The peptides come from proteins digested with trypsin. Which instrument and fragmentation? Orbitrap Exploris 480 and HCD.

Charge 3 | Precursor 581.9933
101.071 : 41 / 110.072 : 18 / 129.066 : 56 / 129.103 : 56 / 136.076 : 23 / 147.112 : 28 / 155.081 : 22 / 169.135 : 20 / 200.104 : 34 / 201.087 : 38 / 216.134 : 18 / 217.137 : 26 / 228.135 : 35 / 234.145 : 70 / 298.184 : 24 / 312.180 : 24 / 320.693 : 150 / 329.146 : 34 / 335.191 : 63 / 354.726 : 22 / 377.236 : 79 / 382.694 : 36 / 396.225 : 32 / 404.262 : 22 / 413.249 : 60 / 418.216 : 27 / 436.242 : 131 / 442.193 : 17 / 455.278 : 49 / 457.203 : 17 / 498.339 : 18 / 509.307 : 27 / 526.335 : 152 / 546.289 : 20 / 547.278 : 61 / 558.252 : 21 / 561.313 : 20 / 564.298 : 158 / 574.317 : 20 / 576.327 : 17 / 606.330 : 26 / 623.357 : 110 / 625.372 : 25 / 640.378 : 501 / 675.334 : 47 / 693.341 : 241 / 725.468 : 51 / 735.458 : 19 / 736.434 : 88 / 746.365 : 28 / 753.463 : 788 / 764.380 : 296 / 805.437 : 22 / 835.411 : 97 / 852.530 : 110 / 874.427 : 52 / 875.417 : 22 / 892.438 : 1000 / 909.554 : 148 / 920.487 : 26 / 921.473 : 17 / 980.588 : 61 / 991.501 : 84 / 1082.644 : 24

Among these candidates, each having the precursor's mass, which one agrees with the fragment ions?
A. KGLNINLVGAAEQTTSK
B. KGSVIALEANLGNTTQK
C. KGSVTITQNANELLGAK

Answer: A
b and y ions matched to peaks: 22 for A, 1 for B and 1 for C.

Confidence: very high
Identified fragments: y9 = 892.438, b7 = 753.463, b6 = 640.378, y7 = 764.380, y6 = 693.341, y5 = 564.298, b5 = 526.335, b6++ = 320.693, b9 = 909.554, y4 = 436.242, b6-NH3 = 623.357, b8 = 852.530, y8 = 835.411, b7-NH3 = 736.434, y10 = 991.501, b7++ = 377.236, y2 = 234.145, y3 = 335.191, y5-NH3 = 547.278, b10 = 980.588, b4 = 413.249, y1-H2O = 129.103, int(GA) = 129.066, y9-H2O = 874.427, a7 = 725.468, b9++ = 455.278, y6-H2O = 675.334, immonium Q = 101.071, int(AE) = 201.087, y7++ = 382.694, int(LN) = 228.135, int(GAA) = 200.104, int(AEQ) = 329.146, b4-NH3 = 396.225, y7-H2O = 746.365, y1 = 147.112, y8++ = 418.216, b5-NH3 = 509.307, b6-NH3++ = 312.180, y9-NH3 = 875.417, y5-H2O = 546.289, b7-H2O = 735.458, y2-H2O = 216.134, a5 = 498.339